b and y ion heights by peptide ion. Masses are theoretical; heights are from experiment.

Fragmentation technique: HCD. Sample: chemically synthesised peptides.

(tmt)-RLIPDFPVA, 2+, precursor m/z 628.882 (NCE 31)
189.1234 3 y2
286.1761 27 y3
355.2498 1 b4++
386.2713 2 b1
412.7632 100 b5++
433.2445 12 y4
486.2974 37 b6++
499.3554 2 b2
534.8238 98 b7++
584.3580 53 b8++
612.4395 16 b3
645.3243 6 y6
824.5192 63 b5
971.5876 58 b6

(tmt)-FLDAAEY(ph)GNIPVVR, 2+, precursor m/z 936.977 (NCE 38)
175.1190 52 y1
274.1874 14 y2
373.2558 3 y3
377.2386 60 b1
470.3085 56 y4
490.3227 25 b2
583.3926 11 y5
605.3496 100 b3
676.3867 26 b4
697.4355 3 y6
747.4238 24 b5
754.4570 9 y7
876.4664 22 b6
997.4866 12 y8
1119.4961 5 b7
1126.5293 3 y9
1176.5176 3 b8
1197.5664 11 y10
1268.6035 34 y11
1290.5605 18 b9
1383.6304 12 y12
1403.6445 8 b10
1496.7145 8 y13
1599.7657 2 b12
1698.8341 3 b13

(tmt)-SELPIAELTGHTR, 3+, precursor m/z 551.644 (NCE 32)
175.1190 5 y1
207.1164 2 y3++
235.6271 2 y4++
276.1666 4 y2
286.1510 6 y5++
342.6930 7 y6++
407.2143 3 y7++
413.2256 5 y3
442.7329 6 y8++
446.2448 15 b2
470.2470 26 y4
547.8013 4 y10++
559.3289 100 b3
571.2947 54 y5
656.3817 5 b4
684.3787 28 y6
769.4657 34 b5
813.4213 28 y7
840.5028 17 b6
884.4584 41 y8
969.5454 25 b7
997.5425 5 y9
1082.6295 1 b8
1094.5953 2 y10
1183.6771 1 b9

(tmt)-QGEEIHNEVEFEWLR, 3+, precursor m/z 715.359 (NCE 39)
120.0811 3 immonium F
175.1190 25 y1
288.2030 5 y2
358.2288 10 b1
415.2502 6 b2
462.2429 21 b6++
474.2823 15 y3
519.2643 23 b7++
544.2928 32 b3
583.7856 19 b8++
603.3250 5 y4
611.2986 3 y9++
633.3198 4 b9++
673.3354 100 b4
679.8280 4 y10++
697.8411 6 b10++
750.3933 16 y5
786.4195 50 b5
879.4359 15 y6
923.4784 2 b6
978.5043 14 y7
1107.5470 9 y8
1221.5898 15 y9
1358.6488 2 y10

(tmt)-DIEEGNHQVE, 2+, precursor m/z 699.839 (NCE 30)
148.0604 6 y1
247.1288 1 y2
345.1971 5 b1
375.1874 5 y3
458.2812 2 b2
512.2463 8 y4
512.7485 49 b7++
576.7778 100 b8++
587.3238 4 b3
626.3120 30 b9++
683.3107 2 y6
716.3664 3 b4
773.3879 2 b5
887.4308 11 b6
1024.4897 4 b7